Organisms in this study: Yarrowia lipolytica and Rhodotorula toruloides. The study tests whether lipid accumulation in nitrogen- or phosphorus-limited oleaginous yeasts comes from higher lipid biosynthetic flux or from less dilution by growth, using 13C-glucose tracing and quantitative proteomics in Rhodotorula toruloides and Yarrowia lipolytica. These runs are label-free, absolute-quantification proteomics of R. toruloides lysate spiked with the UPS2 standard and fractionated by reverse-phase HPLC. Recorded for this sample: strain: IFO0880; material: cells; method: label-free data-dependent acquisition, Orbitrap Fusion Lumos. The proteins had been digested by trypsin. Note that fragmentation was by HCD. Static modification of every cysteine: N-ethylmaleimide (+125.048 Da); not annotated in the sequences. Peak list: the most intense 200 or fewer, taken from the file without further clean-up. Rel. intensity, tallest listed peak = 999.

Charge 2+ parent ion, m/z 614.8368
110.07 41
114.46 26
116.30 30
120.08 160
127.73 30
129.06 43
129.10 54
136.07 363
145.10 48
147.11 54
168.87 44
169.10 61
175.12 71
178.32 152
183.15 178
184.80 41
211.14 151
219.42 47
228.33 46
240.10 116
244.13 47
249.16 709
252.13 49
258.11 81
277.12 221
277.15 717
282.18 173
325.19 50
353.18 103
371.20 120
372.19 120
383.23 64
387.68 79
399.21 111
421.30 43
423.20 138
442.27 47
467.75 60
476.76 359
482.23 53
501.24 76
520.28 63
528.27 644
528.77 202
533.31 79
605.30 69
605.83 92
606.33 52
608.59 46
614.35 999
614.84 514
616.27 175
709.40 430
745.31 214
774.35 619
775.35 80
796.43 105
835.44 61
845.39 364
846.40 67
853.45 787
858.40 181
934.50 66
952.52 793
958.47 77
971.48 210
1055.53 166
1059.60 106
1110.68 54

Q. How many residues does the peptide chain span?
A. It contains 11 residues.

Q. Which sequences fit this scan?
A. YLVGSPIQHSK
ID confidence: high, 99%
Other possibilities: none in contention

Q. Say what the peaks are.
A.
952.52,y9
853.45,y8
277.15,b2
249.16,a2
614.84,prec^2
709.40,y6
136.07,imm(Y)
476.76,y9^2
183.15,int PI-CO
211.14,int PI
371.20,y3
796.43,y7
605.83,prec-H2O^2
533.31,y10^2
934.50,y9-H2O
520.28,b5
835.44,y8-H2O
467.75,y9-H2O^2
129.10,y1-H2O
147.11,y1
482.23,y4-NH3
606.33,prec-H2O^2+i
244.13,int VGS
110.07,imm(H)

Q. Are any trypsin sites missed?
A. Missed sites: 0.

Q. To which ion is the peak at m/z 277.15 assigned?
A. The peak at m/z 277.15 is b2: the first 2 residues (YL), charge 1+.

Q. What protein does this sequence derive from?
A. Pentafunctional AROM polypeptide (FGENESH: predicted gene_5.443, A0A0K3CEP5, Rhodotorula toruloides), residues 1348 to 1358.

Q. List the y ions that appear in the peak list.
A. y1, y3, y6, y7, y8, y9 and y10.